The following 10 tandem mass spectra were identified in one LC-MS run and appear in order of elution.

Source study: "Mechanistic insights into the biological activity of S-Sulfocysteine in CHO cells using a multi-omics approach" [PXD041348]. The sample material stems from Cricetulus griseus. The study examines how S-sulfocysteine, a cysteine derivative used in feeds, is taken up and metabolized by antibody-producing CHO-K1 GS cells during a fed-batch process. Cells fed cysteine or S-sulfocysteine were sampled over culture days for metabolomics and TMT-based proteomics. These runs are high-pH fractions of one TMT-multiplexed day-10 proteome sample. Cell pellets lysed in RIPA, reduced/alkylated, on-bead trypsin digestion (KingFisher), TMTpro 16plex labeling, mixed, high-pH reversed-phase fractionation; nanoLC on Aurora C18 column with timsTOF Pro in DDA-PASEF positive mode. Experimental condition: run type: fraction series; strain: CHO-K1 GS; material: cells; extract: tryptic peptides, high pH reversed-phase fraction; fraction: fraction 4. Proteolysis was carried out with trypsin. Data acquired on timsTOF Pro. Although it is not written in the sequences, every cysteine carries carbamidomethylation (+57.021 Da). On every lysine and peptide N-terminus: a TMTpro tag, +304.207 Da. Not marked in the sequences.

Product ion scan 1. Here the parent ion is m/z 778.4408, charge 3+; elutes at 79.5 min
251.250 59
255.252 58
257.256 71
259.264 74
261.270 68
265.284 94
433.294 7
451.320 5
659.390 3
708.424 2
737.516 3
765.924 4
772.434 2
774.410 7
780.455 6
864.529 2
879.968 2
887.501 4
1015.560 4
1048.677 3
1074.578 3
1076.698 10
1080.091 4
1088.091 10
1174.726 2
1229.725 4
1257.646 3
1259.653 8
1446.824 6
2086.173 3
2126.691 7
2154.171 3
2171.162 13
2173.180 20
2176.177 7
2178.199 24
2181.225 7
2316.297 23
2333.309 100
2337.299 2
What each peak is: {"y1": 451.320, "y3": 774.410, "y4": 887.501, "y8": 1257.646, "b1": 737.516, "b2^2": 433.294, "b7^2": 659.390, "b8": 1446.824, "b9^2": 780.455, "precursor-H2O^3": 772.434, "precursor": 2333.309}
Peptide matches:
1. KQPNPGSELCYK (high)
Explained intensity: 20%; Order not fixed by the main ion series: P3-N4, P5-S7, C10-Y11

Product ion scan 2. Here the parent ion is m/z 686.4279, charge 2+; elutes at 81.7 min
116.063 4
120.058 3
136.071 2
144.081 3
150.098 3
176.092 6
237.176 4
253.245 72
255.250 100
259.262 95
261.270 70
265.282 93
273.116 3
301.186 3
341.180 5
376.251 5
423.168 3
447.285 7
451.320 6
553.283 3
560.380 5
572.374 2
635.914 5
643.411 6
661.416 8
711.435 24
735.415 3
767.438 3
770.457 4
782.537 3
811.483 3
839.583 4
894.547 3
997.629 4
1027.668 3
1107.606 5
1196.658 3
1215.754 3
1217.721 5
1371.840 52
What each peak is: {"y1": 451.320, "y3": 711.435, "b1": 376.251, "b2": 447.285, "b3": 560.380, "b4": 661.416, "b4-H2O": 643.411, "precursor": 1371.840}
Peptide matches:
1. AAITPYK (high)
Explained intensity: 18%; Order not fixed by the main ion series: P5-Y6

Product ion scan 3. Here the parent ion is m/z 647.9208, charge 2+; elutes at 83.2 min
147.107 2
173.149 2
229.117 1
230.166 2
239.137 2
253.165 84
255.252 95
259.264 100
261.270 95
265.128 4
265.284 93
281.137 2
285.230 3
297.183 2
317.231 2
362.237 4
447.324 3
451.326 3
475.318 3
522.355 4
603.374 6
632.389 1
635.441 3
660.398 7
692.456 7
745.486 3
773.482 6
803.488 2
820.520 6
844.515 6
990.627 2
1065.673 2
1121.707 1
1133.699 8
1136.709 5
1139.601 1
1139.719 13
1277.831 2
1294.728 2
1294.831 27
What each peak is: {"y1": 451.326, "y2": 522.355, "y3": 635.441, "y4": 692.456, "y5": 820.520, "b1": 362.237, "b2": 475.318, "b3": 603.374, "b4": 660.398, "b5": 773.482, "b6": 844.515, "y5-NH3": 803.488, "a2": 447.324, "a5": 745.486, "precursor": 1294.831}
Peptide matches:
1. GIQGLAK (high)
Explained intensity: 15%; Order not fixed by the main ion series: none

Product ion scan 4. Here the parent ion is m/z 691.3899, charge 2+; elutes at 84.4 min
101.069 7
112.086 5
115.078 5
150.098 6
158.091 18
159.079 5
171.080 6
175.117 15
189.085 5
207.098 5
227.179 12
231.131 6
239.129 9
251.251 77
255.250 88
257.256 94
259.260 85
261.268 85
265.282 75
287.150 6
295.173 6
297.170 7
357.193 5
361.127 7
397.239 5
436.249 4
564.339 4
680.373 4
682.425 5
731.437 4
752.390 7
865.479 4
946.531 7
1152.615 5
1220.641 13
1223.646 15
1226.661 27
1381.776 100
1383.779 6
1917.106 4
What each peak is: {"y1": 175.117, "y7": 731.437, "y9": 946.531, "b1": 436.249, "b4": 752.390, "b5": 865.479, "y1-NH3": 158.091, "precursor": 1381.776, "imm(Q)": 101.069, "imm(R-NH3)": 112.086}
Peptide matches:
1. MQSTLISAAR (high)
Explained intensity: 20%; Order not fixed by the main ion series: Q2-S3, I6-A9

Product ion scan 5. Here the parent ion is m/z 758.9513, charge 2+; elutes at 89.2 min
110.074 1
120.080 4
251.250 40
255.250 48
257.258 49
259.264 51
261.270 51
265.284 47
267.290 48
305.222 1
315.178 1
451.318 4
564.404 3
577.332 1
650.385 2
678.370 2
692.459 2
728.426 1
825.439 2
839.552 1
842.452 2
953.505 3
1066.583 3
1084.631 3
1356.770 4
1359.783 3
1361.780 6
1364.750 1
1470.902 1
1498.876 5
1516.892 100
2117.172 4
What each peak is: {"y1": 451.318, "y2": 564.404, "y3": 692.459, "y7": 1084.631, "b4": 577.332, "b5": 678.370, "b6": 825.439, "b7": 953.505, "b8": 1066.583, "precursor": 1516.892, "imm(F)": 120.080}
Peptide matches:
1. GASGTFQLK (high)
Explained intensity: 26%; Order not fixed by the main ion series: G1-A2, S3-G4

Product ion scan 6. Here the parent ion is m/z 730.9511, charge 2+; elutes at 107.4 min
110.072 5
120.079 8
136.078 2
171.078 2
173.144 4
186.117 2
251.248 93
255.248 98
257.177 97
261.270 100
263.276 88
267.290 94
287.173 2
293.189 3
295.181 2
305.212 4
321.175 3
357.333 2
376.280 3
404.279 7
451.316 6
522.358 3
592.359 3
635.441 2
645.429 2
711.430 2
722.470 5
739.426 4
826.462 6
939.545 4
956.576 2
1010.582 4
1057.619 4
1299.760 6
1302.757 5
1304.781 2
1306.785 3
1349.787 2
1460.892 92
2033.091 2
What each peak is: {"y1": 451.316, "y2": 522.358, "y3": 635.441, "y4": 722.470, "y6": 956.576, "y7": 1057.619, "b1": 404.279, "b3": 592.359, "b4": 739.426, "b5": 826.462, "b6": 939.545, "b7": 1010.582, "a4": 711.430, "precursor": 1460.892, "imm(F)": 120.079, "tag ion": 305.212}
Peptide matches:
1. VTSFSLAK (high)
Explained intensity: 20%; Order not fixed by the main ion series: none

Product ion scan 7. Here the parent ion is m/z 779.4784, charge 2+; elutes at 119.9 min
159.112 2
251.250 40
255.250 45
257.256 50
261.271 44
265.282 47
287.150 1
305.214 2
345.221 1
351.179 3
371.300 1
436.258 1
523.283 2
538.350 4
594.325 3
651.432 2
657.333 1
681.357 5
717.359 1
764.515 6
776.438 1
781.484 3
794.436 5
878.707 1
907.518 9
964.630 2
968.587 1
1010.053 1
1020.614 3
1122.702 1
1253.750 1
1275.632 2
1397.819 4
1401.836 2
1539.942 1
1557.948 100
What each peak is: {"y2": 538.350, "y3": 651.432, "y4": 764.515, "y6": 964.630, "y8": 1122.702, "b1": 436.258, "b2": 523.283, "b3": 594.325, "b4": 681.357, "b5": 794.436, "b6": 907.518, "b7": 1020.614, "b5-H2O": 776.438, "precursor": 1557.948, "tag ion": 305.214}
Peptide matches:
1. MSASILLSK (high)
Explained intensity: 37%; Order not fixed by the main ion series: S8-K9

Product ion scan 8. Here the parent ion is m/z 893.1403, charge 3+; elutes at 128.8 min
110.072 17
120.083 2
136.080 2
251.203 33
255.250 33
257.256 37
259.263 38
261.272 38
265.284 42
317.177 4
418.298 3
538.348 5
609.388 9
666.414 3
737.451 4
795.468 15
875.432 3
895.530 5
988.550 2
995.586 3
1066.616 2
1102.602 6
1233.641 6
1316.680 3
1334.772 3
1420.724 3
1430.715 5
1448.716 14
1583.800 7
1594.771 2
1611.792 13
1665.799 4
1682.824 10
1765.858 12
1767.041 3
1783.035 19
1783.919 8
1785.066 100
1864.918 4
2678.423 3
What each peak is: {"y2": 538.348, "y3": 609.388, "y4": 795.468, "y6": 995.586, "y7": 1066.616, "b1": 418.298, "b3": 666.414, "b4": 737.451, "b6": 988.550, "b7": 1102.602, "b8": 1233.641, "b10": 1448.716, "b11": 1611.792, "b12": 1682.824, "b9-H2O": 1316.680, "b10-H2O": 1430.715, "b11-NH3": 1594.771, "b12-NH3": 1665.799, "b13-H2O": 1765.858, "b14-H2O": 1864.918, "a10": 1420.724, "a11": 1583.800, "imm(H)": 110.072, "imm(F)": 120.083}
Peptide matches:
1. LFTAHNNMTNYATVWASK (very high)
Explained intensity: 29%; Order not fixed by the main ion series: F2-T3, H5-N6, T9-N10, T13-V14, S17-K18

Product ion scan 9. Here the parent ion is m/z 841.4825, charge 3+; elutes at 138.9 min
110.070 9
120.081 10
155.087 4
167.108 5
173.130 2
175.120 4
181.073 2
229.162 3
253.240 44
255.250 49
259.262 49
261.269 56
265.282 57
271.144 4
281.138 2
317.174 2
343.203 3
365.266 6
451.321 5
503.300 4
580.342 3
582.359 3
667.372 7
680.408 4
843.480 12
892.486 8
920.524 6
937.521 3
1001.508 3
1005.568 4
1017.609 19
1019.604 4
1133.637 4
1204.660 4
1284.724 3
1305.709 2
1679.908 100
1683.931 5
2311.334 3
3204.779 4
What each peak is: {"y1": 451.321, "y2": 582.359, "y6": 1017.609, "b2": 580.342, "b3": 667.372, "b5": 892.486, "b6": 1005.568, "b7": 1133.637, "b8": 1204.660, "b9": 1305.709, "imm(F)": 120.081}
Peptide matches:
1. FQSPQIQATLSPPLQMK (high)
Explained intensity: 13%; Order not fixed by the main ion series: F1-Q2, P4-Q5, L10-S11, P12-Q15

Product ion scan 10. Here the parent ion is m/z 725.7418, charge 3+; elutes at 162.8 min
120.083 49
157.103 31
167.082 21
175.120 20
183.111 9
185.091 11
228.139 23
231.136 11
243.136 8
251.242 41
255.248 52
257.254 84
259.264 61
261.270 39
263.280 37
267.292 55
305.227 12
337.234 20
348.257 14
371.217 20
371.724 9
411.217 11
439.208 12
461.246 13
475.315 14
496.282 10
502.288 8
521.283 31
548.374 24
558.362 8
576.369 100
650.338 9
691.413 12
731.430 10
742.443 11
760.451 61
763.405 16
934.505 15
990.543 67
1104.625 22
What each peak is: {"y1": 175.120, "y4": 521.283, "y5": 650.338, "y6": 763.405, "y9": 990.543, "b2": 475.315, "b3": 576.369, "b5": 760.451, "b3-H2O": 558.362, "b5-H2O": 742.443, "a1": 348.257, "a3": 548.374, "imm(F)": 120.083}
Peptide matches:
1. AVTPSPSGAIGGLLEQFAR (high)
Explained intensity: 39%; Order not fixed by the main ion series: A1-V2, P4-S5, P6-I10, G11-L13, Q16-A18